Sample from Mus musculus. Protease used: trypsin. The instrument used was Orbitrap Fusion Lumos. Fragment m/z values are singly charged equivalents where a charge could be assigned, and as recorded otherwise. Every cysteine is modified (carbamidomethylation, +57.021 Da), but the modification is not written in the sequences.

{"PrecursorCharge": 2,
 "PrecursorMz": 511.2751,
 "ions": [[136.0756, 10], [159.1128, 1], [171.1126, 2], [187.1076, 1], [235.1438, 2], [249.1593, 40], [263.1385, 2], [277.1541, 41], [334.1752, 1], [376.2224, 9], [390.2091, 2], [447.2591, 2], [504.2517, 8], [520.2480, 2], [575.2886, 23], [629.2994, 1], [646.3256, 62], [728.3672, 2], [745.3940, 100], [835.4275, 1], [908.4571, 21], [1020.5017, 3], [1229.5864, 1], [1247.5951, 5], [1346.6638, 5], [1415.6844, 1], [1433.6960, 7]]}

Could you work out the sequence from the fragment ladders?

The precursor has m/z 511.2751 and charge 2+, which gives a neutral mass of 1020.536 Da.

From a start of water plus a proton (19.018), the y ions read from the C-terminal end:
y(n) 390.2091: +371.1913 = an open gap
y(n) 504.2517: +114.0426 = N
y(n) 575.2886: +71.0369 = A
y(n) 646.3256: +71.0370 = A
y(n) 745.3940: +99.0684 = V
y(n) 908.4571: +163.0631 = Y
Delta (MH+ - last y): 113.09 = L/I

Here is the b series, read from the N-terminus and starting from a proton (1.007):
b2 277.1541: +276.1468 = maybe L/I + Y; order not shown
b3 376.2224: +99.0683 = V
b4 447.2591: +71.0367 = A

From these steps alone: LYVAAN{371.1913}. Any L could be I.

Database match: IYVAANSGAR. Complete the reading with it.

371.1913 Da is SGAR, whose residues add up to 371.192.
Peptide mass: 1020.535 Da (calculated).

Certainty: 0.99
Peak annotations: y_8 at 745.3940, y_7 at 646.3256, b_2 at 277.1541, a_2 at 249.1593, y_6 at 575.2886, y_9 at 908.4571, immonium Y at 136.0756, b_3 at 376.2224, y_5 at 504.2517, int YV-CO at 235.1438, y_4 at 390.2091, int YV at 263.1385, y_8-NH3 at 728.3672, b_4 at 447.2591, int VA at 171.1126, int YVA at 334.1752, y_7-NH3 at 629.2994